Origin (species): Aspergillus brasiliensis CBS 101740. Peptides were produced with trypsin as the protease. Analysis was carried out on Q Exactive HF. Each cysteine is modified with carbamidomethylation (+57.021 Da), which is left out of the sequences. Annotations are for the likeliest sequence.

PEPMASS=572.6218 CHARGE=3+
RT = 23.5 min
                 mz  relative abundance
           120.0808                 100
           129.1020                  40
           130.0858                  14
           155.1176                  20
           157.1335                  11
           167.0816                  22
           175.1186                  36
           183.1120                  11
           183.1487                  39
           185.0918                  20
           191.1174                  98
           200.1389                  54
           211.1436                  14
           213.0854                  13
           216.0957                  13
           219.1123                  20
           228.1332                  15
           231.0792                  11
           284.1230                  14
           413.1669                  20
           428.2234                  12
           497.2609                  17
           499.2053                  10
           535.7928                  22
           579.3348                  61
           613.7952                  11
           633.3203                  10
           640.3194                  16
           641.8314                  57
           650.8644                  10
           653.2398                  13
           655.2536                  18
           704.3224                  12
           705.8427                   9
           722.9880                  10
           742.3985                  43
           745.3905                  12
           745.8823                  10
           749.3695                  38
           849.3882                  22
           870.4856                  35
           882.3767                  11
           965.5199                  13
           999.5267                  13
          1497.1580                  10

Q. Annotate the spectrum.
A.
- y1+, 175.1186
- y5+, 579.3348
- y6+, 742.3985
- y7+, 870.4856
- y8+, 999.5267
- y9++, 535.7928
- y11++, 641.8314
- y14++, 749.3695
- b2+, 219.1123
- y11-NH3++, 633.3203
- a2+, 191.1174
- int PD-CO, 185.0918
- int PD, 213.0854
- int SGA, 216.0957
- int APD, 284.1230
- int PDAE, 413.1669
- int PDAEKY, 704.3224
- imm F, 120.0808

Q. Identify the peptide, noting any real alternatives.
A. {"AFSGAPDAEKYPHVAR": 0.99}

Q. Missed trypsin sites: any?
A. Missed cleavage count: 1; located after K10.